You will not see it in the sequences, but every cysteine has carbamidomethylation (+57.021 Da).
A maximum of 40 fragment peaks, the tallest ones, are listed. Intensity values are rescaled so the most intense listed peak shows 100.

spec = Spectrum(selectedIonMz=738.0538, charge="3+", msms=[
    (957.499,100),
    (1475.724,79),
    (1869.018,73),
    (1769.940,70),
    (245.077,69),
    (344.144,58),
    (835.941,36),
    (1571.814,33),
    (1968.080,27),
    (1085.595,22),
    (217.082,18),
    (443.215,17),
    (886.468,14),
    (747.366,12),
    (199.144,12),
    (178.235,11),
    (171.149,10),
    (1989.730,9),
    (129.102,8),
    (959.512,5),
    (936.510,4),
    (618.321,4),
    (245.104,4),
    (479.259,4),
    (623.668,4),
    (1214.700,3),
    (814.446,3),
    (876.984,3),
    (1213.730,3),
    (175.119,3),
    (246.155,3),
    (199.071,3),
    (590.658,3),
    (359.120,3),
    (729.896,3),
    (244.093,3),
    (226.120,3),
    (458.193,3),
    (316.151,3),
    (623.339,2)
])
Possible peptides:
1) DEVVVVNEDKKPIENVERT - 0.99
Elemental formula: C94H158N26O35
Error: +0.6 ppm
Share of listed intensity explained: 77%
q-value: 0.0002
From protein: Uncharacterized protein LOC113499558 (LOC113499558, A0A7E5W5G5)
Precursor neutral mass: 2211.140 Da
Residues whose order the peaks leave open: D1-E2, N7-K10, P12-I13, N15-T19
Annotated peaks: 618.321 (y5) | 747.366 (y6) | 957.499 (y8) | 479.259 (y8^2) | 1085.595 (y9) | 1571.814 (y13) | 835.941 (y14^2) | 1769.940 (y15) | 1869.018 (y16) | 1968.080 (y17) | 245.077 (b2) | 344.144 (b3) | 443.215 (b4) | 623.339 (b6-H2O) | 217.082 (a2) | 316.151 (a3) | 171.149 (int VV-CO) | 199.144 (int VV) | 244.093 (int NE) | 359.120 (int NED) | 458.193 (int VNED)

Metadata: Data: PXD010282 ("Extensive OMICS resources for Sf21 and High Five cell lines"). Organisms in this study: Spodoptera frugiperda and Trichoplusia ni. Sample conditions: strain: High Five; material: cells; extract: tryptic peptides, high pH reversed-phase prefractionated; method: MaxQuant Andromeda peak list, HCD FTMS. Protein digestion was performed with trypsin. The software merged each recognised isotope cluster into one peak at charge 1.